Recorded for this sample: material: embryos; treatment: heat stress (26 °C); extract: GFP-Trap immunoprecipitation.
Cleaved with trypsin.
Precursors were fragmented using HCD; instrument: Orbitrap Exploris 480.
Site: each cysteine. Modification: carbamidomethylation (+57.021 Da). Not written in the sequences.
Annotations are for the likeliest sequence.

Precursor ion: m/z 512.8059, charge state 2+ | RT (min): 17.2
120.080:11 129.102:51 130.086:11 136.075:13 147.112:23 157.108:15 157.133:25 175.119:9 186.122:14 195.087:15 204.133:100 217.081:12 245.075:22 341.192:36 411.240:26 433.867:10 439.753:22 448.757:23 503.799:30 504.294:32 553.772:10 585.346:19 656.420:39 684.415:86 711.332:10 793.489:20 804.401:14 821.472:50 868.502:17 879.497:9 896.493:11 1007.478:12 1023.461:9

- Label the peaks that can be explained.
  y2	204.133
b6	684.415
y1-H2O	129.102
b7	821.472
a6	656.420
y3	341.192
precursor-NH3++	504.294
precursor-H2O++	503.799
b7++	411.240
y1	147.112
b8++	439.753
b5	585.346
y8	868.502
int(HG)	195.087
y2-H2O	186.122
immonium F	120.080
y1-NH3	130.086

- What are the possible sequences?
  RPLFAVHGK
Est. probability: 99%

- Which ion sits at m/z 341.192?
  The ion y3 gives the peak at m/z 341.192; it corresponds to the last 3 residues (HGK), charge 1+.